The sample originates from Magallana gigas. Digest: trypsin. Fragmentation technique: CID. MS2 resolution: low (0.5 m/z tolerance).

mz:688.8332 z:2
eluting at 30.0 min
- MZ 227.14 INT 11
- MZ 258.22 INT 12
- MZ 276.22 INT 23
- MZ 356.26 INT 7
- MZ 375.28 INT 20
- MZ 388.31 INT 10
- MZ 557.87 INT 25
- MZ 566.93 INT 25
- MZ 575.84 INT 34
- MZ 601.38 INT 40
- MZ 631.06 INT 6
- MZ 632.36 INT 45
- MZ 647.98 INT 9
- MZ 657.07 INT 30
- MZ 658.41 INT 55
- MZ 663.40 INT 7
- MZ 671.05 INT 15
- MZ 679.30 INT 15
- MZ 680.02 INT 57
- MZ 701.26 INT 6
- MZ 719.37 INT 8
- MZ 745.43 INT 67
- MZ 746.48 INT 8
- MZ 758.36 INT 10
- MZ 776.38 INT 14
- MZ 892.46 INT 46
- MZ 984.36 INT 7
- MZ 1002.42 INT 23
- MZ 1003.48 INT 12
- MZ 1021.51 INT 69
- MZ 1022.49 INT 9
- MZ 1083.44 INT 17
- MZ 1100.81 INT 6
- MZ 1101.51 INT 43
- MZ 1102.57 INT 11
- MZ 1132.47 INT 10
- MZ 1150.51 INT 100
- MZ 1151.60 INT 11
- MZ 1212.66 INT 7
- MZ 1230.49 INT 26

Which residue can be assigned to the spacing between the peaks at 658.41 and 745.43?
Taking the difference yields 87.02, in agreement with serine (S), residue mass 87.03.

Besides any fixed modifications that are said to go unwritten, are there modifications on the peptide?
Yes, record oxidation on M5.

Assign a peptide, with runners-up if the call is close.
ILEEM[+15.9949]SGPEVEK (almost certain, 99%)

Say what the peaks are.
227.14 -> b2; 258.22 -> y2-H2O; 276.22 -> y2; 356.26 -> b3; 375.28 -> y3; 566.93 -> y10-H2O++; 575.84 -> y10++; 601.38 -> y5; 632.36 -> b5; 658.41 -> y6; 680.02 -> precursor-H2O++; 701.26 -> b6-H2O; 719.37 -> b6; 745.43 -> y7; 746.48 -> y7 13C; 758.36 -> b7-H2O; 776.38 -> b7; 892.46 -> y8; 984.36 -> b9-H2O; 1002.42 -> b9; 1021.51 -> y9; 1022.49 -> y9 13C; 1101.51 -> b10; 1102.57 -> b10 13C; 1132.47 -> y10-H2O; 1150.51 -> y10; 1151.60 -> y10 13C; 1212.66 -> b11-H2O; 1230.49 -> b11

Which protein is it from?
3-hydroxyisobutyrate dehydrogenase (CGI_10016672, K1PR93), residues 391 to 402; the same sequence is also encoded elsewhere (other genes: 1).

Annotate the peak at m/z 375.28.
The signal at m/z 375.28 is annotated y3: the last 3 residues (VEK), charge 1+.

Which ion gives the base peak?
m/z 1150.51 is labelled y10, which refers to the last 10 residues (EEMSGPEVEK), charge 1+.

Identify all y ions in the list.
y2, y3, y5, y6, y7, y8, y9 and y10.